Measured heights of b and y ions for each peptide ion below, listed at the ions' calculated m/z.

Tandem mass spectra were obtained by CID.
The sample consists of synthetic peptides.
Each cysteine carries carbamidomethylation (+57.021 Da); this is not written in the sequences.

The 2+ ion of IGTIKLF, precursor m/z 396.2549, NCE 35
166.09 35 y1+
171.11 39 b2+
260.68 1 y4++
272.16 15 b3+
279.17 6 y2+
311.20 17 y5++
313.72 12 b6++
339.71 1 y6++
385.24 4 b4+
407.27 13 y3+
513.34 8 b5+
520.35 28 y4+
621.40 100 y5+
626.42 47 b6+
678.42 76 y6+

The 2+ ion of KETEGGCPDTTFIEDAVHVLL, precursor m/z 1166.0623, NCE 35
481.31 5 y4+
488.24 2 b4+
580.38 1 y5+
602.28 2 b6+
651.42 5 y6+
718.82 1 b13++
762.31 9 b7+
766.45 4 y7+
840.86 2 b15++
859.36 1 b8+
876.38 3 b16++
895.49 4 y8+
922.45 2 y17++
925.91 3 b17++
974.39 14 b9+
986.97 2 y18++
994.44 72 b18++
1008.57 4 y9+
1037.49 2 y19++
1043.97 100 b19++
1075.44 4 b10+
1100.52 69 b20++
1102.01 6 y20++
1155.64 2 y10+
1176.48 2 b11+
1256.69 3 y11+
1323.55 5 b12+
1357.74 8 y12+
1436.64 8 b13+
1565.68 5 b14+
1569.82 14 y14+
1680.71 9 b15+
1729.85 1 y15+
1751.74 4 b16+
1786.87 1 y16+
1843.89 4 y17+
1850.81 23 b17+

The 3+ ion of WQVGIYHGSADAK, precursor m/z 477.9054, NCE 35
218.15 47 y2+
315.15 31 b2+
414.21 8 b3+
424.70 6 y8++
442.72 6 b7++
471.24 14 b4+
509.75 44 y10++
548.27 6 y6+
559.29 89 y11++
607.78 100 b11++
623.31 11 y12++

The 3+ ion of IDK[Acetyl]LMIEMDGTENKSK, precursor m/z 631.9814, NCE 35
229.12 5 b2+
234.14 1 y2+
256.66 1 b4++
353.69 1 y6++
382.20 10 y7++
399.22 23 b3+
439.71 2 y8++
476.28 2 y4+
505.23 8 y9++
512.31 6 b4+
566.27 3 b9++
569.76 8 y10++
594.79 8 b10++
605.33 3 y5+
626.30 6 y11++
643.35 4 b5+
645.31 1 b11++
691.82 45 y12++
706.37 1 y6+
748.36 74 y13++
756.43 4 b6+
763.39 10 y7+
833.41 93 y14++
874.42 2 b15++
878.42 5 y8+
885.48 4 b7+
890.93 100 y15++
1009.46 4 y9+
1131.54 1 b9+
1138.50 3 y10+
1251.59 1 y11+

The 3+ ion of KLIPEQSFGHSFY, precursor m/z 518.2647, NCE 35
182.08 11 y1+
291.19 1 b5++
329.15 1 y2+
355.27 36 b3+
379.17 5 y6++
398.73 9 b7++
422.68 7 y7++
452.32 4 b4+
472.27 5 b8++
486.71 4 y8++
500.78 5 b9++
569.31 1 b10++
581.37 5 b5+
599.76 23 y10++
610.26 13 y5+
612.82 2 b11++
656.30 4 y11++
686.36 100 b12++
709.42 4 b6+
757.33 9 y6+
796.46 2 b7+
844.36 10 y7+

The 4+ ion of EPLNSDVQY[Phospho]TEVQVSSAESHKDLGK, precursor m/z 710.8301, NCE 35
233.14 2 y6+++
317.22 7 y3+
328.84 1 y9+++
340.19 1 b3+
357.85 1 y10+++
386.86 2 y11+++
392.72 2 y7++
432.25 1 y4+
454.23 2 b4+
457.24 3 y8++
462.57 2 y13+++
492.76 4 y9++
495.59 12 y14+++
536.28 13 y10++
538.61 3 y15+++
541.26 3 b5+
560.34 3 y5+
572.29 9 y16+++
579.79 46 y11++
629.33 63 y12++
653.30 27 y17+++
656.29 12 b6+
693.35 100 y13++
695.99 44 y18+++
697.40 68 y6+
729.01 15 y19+++
742.89 72 y14++
755.36 13 b7+
767.35 22 y20+++
784.43 5 y7+
796.36 54 y21+++
803.69 1 b21+++
807.41 30 y15++
834.38 37 y22+++
857.93 36 y16++
872.07 9 y23+++
879.73 2 b23+++
883.42 15 b8+
898.74 3 b24+++
904.42 5 y24+++
913.47 2 y8+
979.45 35 y17++
984.51 2 y9+
1043.48 4 y18++
1093.01 1 y19++
1126.45 5 b9+
1158.57 1 y11+
1227.49 1 b10+
1356.54 4 b11+

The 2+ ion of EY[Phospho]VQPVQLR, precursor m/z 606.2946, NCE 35
175.12 1 y1+
288.20 8 y2+
373.08 4 b2+
416.26 17 y3+
472.15 5 b3+
515.33 2 y4+
600.21 1 b4+
612.38 100 y5+
740.44 11 y6+
796.33 2 b6+
839.51 8 y7+
924.39 2 b7+
1037.47 2 b8+

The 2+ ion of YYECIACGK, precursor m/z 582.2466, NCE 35
204.13 3 y2+
327.13 31 b2+
364.16 17 y3+
419.18 4 y7++
435.20 27 y4+
456.18 13 b3+
500.71 4 y8++
548.29 12 y5+
616.21 5 b4+
708.32 36 y6+
729.29 10 b5+
800.33 11 b6+
837.36 100 y7+
960.36 7 b7+
1000.42 7 y8+
1017.38 2 b8+

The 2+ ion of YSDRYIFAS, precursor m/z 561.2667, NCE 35
177.09 5 y2+
261.62 1 b4++
324.16 12 y3+
437.24 3 y4+
473.23 12 b7++
508.75 100 b8++
522.23 4 b4+
685.29 3 b5+
756.40 2 y6+
798.38 39 b6+
871.43 2 y7+
945.45 28 b7+
1016.48 5 b8+

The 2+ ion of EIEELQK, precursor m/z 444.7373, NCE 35
147.11 94 y1+
243.13 19 b2+
259.15 25 y4++
275.17 51 y2+
323.67 43 y5++
372.18 22 b3+
380.22 7 y6++
388.26 84 y3+
501.22 82 b4+
517.30 100 y4+
614.30 71 b5+
646.34 63 y5+
742.36 18 b6+
759.42 15 y6+